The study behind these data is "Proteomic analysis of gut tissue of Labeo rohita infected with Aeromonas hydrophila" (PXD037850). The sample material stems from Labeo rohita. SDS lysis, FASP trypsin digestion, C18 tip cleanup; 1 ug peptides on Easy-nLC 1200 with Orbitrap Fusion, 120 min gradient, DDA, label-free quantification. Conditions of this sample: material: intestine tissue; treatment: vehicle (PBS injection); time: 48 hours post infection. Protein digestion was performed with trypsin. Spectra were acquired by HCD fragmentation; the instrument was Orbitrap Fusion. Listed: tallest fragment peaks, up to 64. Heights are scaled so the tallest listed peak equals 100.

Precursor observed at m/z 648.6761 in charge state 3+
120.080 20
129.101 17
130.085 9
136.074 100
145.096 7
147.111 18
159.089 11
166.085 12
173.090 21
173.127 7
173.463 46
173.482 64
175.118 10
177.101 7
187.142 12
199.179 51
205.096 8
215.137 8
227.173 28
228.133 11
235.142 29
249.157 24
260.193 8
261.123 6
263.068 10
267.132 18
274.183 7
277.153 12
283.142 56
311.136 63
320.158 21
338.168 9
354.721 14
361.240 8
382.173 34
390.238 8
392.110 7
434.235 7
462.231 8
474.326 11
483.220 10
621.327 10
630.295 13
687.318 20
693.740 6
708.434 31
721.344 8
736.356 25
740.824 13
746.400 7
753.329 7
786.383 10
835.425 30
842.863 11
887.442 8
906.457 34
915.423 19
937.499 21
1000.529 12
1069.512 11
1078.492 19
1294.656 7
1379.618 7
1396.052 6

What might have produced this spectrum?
{"ILYLM(+15.99)DEINDPHLTIK": 0.99}

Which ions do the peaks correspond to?
129.101 [y1-18], 130.085 [y1-17], 136.074 [imm. Y], 147.111 [y1], 199.179 [a2], 227.173 [b2], 260.193 [y2], 354.721 [y6(2+)], 361.240 [y3], 390.238 [b3], 392.110 [internal M(+15.99)DE], 474.326 [y4], 708.434 [y6], 721.344 [y12(2+)], 937.499 [y8], 1294.656 [y11]

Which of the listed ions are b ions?
b2 and b3.

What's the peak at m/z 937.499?
m/z 937.499 corresponds to y8, i.e. the last 8 residues (NDPHLTIK), charge 1+.

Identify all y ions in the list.
y1, y2, y3, y4, y6, y8, y11 and y12.

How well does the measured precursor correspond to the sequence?
Taking 648.6764 as the calculated m/z, the error equals -0.5 ppm.